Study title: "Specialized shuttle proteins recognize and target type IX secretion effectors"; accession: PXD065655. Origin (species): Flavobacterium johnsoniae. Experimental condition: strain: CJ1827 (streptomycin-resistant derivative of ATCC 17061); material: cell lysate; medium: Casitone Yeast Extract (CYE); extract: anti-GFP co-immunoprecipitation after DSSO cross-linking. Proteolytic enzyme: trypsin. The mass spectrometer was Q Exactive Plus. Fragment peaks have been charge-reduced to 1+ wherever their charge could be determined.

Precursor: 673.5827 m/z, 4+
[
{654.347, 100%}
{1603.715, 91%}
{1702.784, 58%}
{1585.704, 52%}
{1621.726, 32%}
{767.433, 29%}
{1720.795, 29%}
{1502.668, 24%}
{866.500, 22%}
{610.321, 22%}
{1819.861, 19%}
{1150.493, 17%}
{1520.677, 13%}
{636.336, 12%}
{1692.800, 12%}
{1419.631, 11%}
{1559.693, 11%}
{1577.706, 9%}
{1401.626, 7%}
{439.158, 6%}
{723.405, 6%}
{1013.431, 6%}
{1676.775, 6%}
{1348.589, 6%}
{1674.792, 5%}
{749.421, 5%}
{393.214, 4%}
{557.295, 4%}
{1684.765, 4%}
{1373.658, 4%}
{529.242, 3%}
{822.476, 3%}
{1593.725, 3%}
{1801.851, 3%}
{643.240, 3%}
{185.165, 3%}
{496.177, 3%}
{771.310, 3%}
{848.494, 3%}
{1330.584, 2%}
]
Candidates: unidentified